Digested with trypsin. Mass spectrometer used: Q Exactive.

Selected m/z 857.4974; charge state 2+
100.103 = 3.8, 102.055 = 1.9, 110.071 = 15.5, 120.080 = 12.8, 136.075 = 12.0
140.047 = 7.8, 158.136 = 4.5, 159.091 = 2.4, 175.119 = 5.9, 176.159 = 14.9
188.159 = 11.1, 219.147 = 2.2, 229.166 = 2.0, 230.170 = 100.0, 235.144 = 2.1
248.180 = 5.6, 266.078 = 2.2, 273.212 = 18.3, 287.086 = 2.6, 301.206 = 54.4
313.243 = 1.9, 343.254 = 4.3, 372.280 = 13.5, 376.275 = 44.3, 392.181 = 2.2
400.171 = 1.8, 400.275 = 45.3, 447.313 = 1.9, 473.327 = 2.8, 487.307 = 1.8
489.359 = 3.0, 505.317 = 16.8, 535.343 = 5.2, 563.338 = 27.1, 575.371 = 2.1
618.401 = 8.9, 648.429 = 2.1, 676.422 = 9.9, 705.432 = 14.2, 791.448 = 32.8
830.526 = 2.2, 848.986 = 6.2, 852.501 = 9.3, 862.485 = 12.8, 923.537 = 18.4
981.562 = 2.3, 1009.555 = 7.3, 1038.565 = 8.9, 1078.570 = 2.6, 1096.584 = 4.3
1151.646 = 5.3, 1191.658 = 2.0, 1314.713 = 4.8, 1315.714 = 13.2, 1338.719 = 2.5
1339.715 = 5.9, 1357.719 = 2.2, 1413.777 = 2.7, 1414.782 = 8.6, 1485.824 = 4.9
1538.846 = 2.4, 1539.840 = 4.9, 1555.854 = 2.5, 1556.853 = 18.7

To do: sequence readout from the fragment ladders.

The precursor at m/z 857.4974 with charge 2+ has a neutral mass of 1712.980 Da.

Series: y; read from: C-terminus; start: water plus a proton (19.018):
y1 376.275: +357.257 = K(+229.16)
y2 505.317: +129.042 = E
y3 618.401: +113.084 = L/I
y4 705.432: +87.031 = S
y5 852.501: +147.069 = F
y6 923.537: +71.036 = A
y7 1038.565: +115.028 = D
y8 1151.646: +113.081 = L/I
y9 1314.713: +163.067 = Y
y10 1413.777: +99.064 = V
Remainder from the last y ion to MH+: 300.21 = A with the terminal +229.16

b series, reading in from the N-terminus, initial value a proton (1.007):
b1 301.206: +300.199 = A with the terminal +229.16
b2 400.275: +99.069 = V
b3 563.338: +163.063 = Y
b4 676.422: +113.084 = L/I
b5 791.448: +115.026 = D
b6 862.485: +71.037 = A
b7 1009.555: +147.070 = F
b8 1096.584: +87.029 = S
b10 1338.719: +242.135 = a gap (could be E + L/I, in either order)
(MH+ - H2O) less the final b ion: 357.26 = K(+229.16)

The matching peptide is [TMT6plex]-AVYLDAFSLEK[TMT6plex]; 1712.975 Da is its calculated mass. These steps cannot tell L from I.

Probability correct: 99%
Peak assignments: immonium E (102.055), immonium F (120.080), immonium Y (136.075), tag ion (230.170), a1 (273.212), b1 (301.206), a2 (372.280), y1 (376.275), internal YLD (392.181), b2 (400.275), y2-H2O (487.307), y2 (505.317), a3 (535.343), b3 (563.338), y3 (618.401), a4 (648.429), b4 (676.422), y4 (705.432), b5 (791.448), precursor-NH3(2+) (848.986), y5 (852.501), b6 (862.485), y6 (923.537), a7 (981.562), b7 (1009.555), y7 (1038.565), b8-H2O (1078.570), b8 (1096.584), y8 (1151.646), b9-H2O (1191.658), y9 (1314.713), b10 (1338.719), y10 (1413.777)